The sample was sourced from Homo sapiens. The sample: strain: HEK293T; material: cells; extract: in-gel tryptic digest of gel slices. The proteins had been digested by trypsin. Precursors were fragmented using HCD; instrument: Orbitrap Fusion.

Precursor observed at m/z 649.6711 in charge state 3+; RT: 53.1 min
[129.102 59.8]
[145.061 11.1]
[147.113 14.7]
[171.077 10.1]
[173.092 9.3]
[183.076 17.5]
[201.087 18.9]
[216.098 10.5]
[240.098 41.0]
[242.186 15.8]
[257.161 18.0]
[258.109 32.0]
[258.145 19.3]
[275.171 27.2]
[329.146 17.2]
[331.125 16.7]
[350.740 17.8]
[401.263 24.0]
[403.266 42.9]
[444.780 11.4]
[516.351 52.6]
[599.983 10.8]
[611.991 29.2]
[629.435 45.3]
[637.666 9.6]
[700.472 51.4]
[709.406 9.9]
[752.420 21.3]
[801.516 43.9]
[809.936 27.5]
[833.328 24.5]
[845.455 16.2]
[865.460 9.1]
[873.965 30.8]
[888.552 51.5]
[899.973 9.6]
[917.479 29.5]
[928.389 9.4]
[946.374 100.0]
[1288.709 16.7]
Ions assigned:
| m/z | ion |
|---|---|
| 129.102 | y(1)-H2O |
| 145.061 | int SG |
| 147.113 | y(1) |
| 173.092 | a(2) |
| 183.076 | b(2)-H2O |
| 201.087 | b(2) |
| 216.098 | int SGA |
| 240.098 | b(3)-H2O |
| 242.186 | int LK |
| 257.161 | y(2)-H2O |
| 258.109 | b(3) |
| 258.145 | y(2)-NH3 |
| 275.171 | y(2) |
| 329.146 | b(4) |
| 331.125 | int SGAD |
| 350.740 | y(6)²⁺ |
| 401.263 | y(7)²⁺ |
| 403.266 | y(3) |
| 444.780 | y(8)²⁺ |
| 516.351 | y(4) |
| 611.991 | y(18)³⁺ |
| 629.435 | y(5) |
| 700.472 | y(6) |
| 752.420 | y(14)²⁺ |
| 801.516 | y(7) |
| 809.936 | y(15)²⁺ |
| 845.455 | y(16)²⁺ |
| 865.460 | y(17)-NH3²⁺ |
| 873.965 | y(17)²⁺ |
| 888.552 | y(8) |
| 917.479 | y(18)²⁺ |
| 946.374 | b(10) |
| 1288.709 | y(12) |
Rank 1: [Acetyl]-ASGADSKGDDLSTAILKQK [99%]
Modifications: acetylation on the N-terminus | Elemental formula: C81H139N23O32 | Calculated mass: 1945.9956 Da | Precursor error: -2.1 ppm | Source protein: Transitional endoplasmic reticulum ATPase (VCP, P55072) | Neutral mass: 1945.991 Da